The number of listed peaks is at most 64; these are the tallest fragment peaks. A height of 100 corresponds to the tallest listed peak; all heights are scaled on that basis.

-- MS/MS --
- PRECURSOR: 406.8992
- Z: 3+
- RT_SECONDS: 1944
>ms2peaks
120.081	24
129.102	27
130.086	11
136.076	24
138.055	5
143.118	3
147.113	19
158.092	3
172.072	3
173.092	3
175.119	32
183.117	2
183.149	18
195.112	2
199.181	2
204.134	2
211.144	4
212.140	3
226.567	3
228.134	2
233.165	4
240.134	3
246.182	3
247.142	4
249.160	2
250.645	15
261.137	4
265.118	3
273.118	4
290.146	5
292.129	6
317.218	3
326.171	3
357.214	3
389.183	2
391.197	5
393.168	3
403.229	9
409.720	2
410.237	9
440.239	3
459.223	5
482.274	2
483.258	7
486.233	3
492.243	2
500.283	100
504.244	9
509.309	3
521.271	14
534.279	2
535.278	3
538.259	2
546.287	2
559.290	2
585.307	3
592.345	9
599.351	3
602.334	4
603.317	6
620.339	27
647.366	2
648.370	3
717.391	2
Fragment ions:
y1 175.119
y2 290.146
y3 403.229
y4 500.283
y4^2 250.645
y5 599.351
b4 521.271
b4^2 261.137
b5 620.339
y1-NH3 158.092
y2-NH3 273.118
y4-H2O 482.274
y4-NH3 483.258
b2-H2O 212.140
b4-NH3 504.244
b5-H2O 602.334
b5-NH3 603.317
a5 592.345
int PI-CO 183.149
int PI 211.144
int QV 228.134
int TY 265.118
int YQ 292.129
int PID 326.171
int YQV 391.197
int TYQV 492.243
Y immonium 136.076
Leading candidate: KTYQVVPIDR
Probability correct: 99%
Mods: none
Formula: C55H91N15O16
Calculated mass: 1217.6768 Da
Share of listed intensity explained: 64%
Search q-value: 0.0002
Protein: PAS domain S-box (Ferpe_1899, H9UEK5)
Position in protein: 193-202
Measured neutral mass: 1217.676 Da
Order taken from the database: K1-Q4

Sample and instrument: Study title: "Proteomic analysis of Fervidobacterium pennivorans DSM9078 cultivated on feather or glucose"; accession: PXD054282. Material from Fervidobacterium pennivorans DSM 9078 was analysed. Conditions of this sample: strain: DSM 9078; genome: CP003260. Protease used: trypsin. Acquisition was done on Orbitrap Exploris 480.